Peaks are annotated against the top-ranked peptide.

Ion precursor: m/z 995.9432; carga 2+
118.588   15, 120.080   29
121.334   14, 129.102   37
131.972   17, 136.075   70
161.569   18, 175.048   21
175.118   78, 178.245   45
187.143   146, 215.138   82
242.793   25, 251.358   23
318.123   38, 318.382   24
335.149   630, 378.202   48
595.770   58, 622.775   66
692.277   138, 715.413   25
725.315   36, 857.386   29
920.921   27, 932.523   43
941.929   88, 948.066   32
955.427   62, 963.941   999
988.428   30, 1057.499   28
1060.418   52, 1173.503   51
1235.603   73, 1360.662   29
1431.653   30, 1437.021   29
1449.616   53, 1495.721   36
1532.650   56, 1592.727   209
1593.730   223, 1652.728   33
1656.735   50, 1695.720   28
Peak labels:
| m/z | ion |
|---|---|
| 175.118 | y1 +R |
| 335.149 | y2 +C(+57.02) |
| 692.277 | y5 +QND |
| 595.770 | y9++ |
| 215.138 | b2 +TI |
| 378.202 | b3 +Y |
| 1656.735 | b13 |
| 318.123 | y2-NH3 |
| 1060.418 | y8-NH3 |
| 1173.503 | y9-NH3 |
| 1449.616 | y11-NH3 |
| 725.315 | y11-NH3++ |
| 1235.603 | b10-CH4SO |
| 1592.727 | b13-CH4SO |
| 187.143 | a2 |
| 963.941 | precursor-CH4SO++ |
| 120.080 | immonium F |
| 136.075 | immonium Y |
| 1593.730 | b13-CH4SO 13C |
Peptide: TIYM(+15.99)FELNRDQNDC(+57.02)R
Estimated probability: 0.90
PTMs: oxidation on M4 and carbamidomethylation on C14
Precursor mass error: +2.3 ppm
Share of listed intensity explained: 77%
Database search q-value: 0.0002
Precursor neutral mass: 1989.872 Da

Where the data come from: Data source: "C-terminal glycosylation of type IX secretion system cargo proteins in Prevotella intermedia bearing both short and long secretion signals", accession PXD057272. The specimen is from Prevotella intermedia ATCC 25611 = DSM 20706. Conditions of this sample: strain: ATCC 25611; medium: brain-heart infusion and tryptic soy broth with hemin, vitamin K and cysteine; time: 24 h growth. Proteolytic enzyme: trypsin. The mass spectrometer used for acquisition was Orbitrap Fusion Lumos.